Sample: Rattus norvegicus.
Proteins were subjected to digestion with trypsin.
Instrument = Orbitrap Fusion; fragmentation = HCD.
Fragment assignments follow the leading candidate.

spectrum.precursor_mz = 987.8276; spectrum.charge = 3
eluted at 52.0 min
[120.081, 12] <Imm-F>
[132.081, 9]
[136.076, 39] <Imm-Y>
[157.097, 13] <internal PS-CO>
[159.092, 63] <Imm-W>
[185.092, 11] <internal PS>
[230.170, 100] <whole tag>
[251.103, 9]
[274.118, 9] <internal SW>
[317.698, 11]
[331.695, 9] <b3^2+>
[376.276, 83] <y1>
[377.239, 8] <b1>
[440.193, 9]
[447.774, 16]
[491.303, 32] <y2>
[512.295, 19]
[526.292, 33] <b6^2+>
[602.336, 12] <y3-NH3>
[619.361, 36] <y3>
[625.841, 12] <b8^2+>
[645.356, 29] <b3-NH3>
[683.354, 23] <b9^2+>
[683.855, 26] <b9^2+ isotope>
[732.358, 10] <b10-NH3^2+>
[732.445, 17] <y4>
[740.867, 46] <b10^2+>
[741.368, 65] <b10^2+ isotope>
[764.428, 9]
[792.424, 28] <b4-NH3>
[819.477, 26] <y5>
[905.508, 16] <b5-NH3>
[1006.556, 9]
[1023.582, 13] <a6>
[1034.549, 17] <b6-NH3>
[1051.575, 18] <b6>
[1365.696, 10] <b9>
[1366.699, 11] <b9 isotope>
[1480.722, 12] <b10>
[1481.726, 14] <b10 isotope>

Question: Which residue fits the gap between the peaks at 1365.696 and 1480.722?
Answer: The gap amounts to 115.026; the matching residue is aspartate (D) at residue mass 115.027.

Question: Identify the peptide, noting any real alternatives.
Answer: (tmt)-FREFLEAQDDYEPSWSLQDK(tmt)
Chance of being right: 99%

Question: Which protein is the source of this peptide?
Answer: ADP-ribosylation factor GTPase-activating protein 1 (Arfgap1, Q62848), residues 83 to 102.

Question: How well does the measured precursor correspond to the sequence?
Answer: The error is +0.4 ppm relative to the theoretical m/z of 987.8272.

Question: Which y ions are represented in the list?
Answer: y1, y2, y3, y4 and y5.

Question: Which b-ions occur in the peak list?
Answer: b1, b3, b6, b8, b9 and b10.